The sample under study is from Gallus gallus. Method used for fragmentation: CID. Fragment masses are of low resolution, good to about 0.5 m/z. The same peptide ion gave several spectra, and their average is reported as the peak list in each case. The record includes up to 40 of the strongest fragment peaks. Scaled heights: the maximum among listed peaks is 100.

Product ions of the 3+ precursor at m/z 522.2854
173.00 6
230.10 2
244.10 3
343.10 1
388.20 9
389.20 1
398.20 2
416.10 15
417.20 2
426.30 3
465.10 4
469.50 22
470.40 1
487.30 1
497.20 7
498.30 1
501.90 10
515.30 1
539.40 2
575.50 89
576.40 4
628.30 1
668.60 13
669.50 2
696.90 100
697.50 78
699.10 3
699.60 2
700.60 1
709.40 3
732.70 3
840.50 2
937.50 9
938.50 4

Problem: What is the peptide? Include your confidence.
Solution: TAGWVIPMGLIHNR - confident, 99%

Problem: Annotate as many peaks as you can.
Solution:
ion	m/z
b(2)	173.00
a(4)	388.20
b(4)	416.10
b(4) M+1	417.20
y(3)	426.30
y(12)^3	465.10
y(8)^2	469.50
b(5)-H2O	497.20
b(5)-H2O M+1	498.30
y(10)^2	575.50
y(11)^2	668.60
y(12)^2	696.90
y(6)	709.40
y(13)^2	732.70
y(7)	840.50
y(8)	937.50
y(8) M+1	938.50

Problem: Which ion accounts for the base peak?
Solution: The signal at m/z 696.90 corresponds to y(12)^2, namely the last 12 residues (GWVIPMGLIHNR), charge 2+.

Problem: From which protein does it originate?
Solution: Ovotransferrin (P02789), residues 480 to 493.